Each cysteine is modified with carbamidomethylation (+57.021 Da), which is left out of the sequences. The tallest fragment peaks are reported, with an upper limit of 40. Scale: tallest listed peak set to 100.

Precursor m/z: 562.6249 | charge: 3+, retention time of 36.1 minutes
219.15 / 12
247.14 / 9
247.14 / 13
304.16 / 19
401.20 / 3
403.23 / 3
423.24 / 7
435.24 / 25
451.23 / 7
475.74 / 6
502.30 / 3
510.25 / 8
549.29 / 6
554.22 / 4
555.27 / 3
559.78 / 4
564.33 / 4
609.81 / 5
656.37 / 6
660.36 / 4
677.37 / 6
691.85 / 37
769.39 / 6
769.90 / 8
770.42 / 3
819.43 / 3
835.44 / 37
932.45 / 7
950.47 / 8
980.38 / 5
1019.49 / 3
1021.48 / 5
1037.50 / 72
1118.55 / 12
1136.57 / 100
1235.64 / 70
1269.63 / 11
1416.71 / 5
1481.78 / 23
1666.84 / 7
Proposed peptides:
1) FGVFVVSDGTNKPYR (prob. 0.99)
PTMs: none
Monoisotopic mass: 1684.8573 Da
Bond coverage: 10 of 14
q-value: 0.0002
Protein's organism: Caulobacter vibrioides
Peptide ends: one end was not made by the enzyme
Annotated peaks: y3 +PYR (435.24) | y5 +NK (677.37) | y7 +GT (835.44) | y8 +D (950.47) | y8(2+) (475.74) | y9 +S (1037.50) | y10 +V (1136.57) | y11 +V (1235.64) | y12(2+) +F (691.85) | y13 +V (1481.78) | y14(2+) +G (769.90) | b3 +FGV (304.16) | b4 +F (451.23) | y5-17 (660.36) | y8-18 (932.45) | y9-18 (1019.49) | y9-18(2+) (510.25) | y10-18 (1118.55) | y10-18(2+) (559.78) | y11-17(2+) (609.81) | a4 (423.24) | internal-VF-28 (219.15) | internal-VF (247.14) | internal-VVSD (401.20) | internal-GVFV (403.23)

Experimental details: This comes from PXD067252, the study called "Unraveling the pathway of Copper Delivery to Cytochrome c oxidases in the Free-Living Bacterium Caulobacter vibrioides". Sample species: Caulobacter vibrioides NA1000. Experimental condition: strain: NA1000; material: whole cells. The protease used was trypsin. Instrument used: timsTOF Pro.